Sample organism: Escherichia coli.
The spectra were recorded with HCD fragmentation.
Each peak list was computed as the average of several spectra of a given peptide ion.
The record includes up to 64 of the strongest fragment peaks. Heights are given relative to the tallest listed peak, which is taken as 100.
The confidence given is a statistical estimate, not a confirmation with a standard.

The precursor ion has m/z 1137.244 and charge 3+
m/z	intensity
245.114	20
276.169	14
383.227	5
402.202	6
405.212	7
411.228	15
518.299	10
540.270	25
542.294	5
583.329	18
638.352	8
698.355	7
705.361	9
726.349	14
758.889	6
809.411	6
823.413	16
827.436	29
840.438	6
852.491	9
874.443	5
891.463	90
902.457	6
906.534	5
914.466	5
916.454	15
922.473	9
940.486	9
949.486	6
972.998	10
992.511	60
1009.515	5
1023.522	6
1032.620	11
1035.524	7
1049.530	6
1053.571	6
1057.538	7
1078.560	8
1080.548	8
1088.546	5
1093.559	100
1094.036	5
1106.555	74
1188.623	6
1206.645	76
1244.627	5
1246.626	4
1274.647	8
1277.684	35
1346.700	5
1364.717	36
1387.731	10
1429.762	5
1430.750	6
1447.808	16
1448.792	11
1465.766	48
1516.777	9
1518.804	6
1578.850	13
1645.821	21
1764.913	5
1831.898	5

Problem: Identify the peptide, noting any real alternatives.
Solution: ASSGVYQDKGIPALEEWLTSALTTPFELETR (prob. 0.99)

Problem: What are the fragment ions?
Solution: 1093.559 y_9, 891.463 y_7, 1206.645 y_10, 1106.555 b_11, 992.511 y_8, 1465.766 y_13, 1364.717 y_12, 1277.684 y_11, 540.270 int. PALEE, 1645.821 b_16, 823.413 b_16 2+, 916.454 b_17 2+, 411.228 int. PALE, 726.349 int. PALEEW, 276.169 y_2, 1578.850 y_14, 1387.731 b_14, 518.299 y_4, 972.998 b_18 2+, 1516.777 b_15, 1274.647 b_13, 1078.560 a_11, 405.212 y_3, 1023.522 b_19 2+, 402.202 b_5, 758.889 b_15 2+, 1831.898 b_17, 1346.700 y_12-H2O, 1094.036 b_21-NH3 2+, 874.443 y_7-NH3, 1088.546 b_11-H2O

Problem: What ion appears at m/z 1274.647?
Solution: Peak at m/z 1274.647, assigned b_13: the first 13 residues (ASSGVYQDKGIPA), charge 1+.

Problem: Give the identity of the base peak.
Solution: m/z 1093.559 corresponds to y_9, i.e. the last 9 residues (TTPFELETR), charge 1+.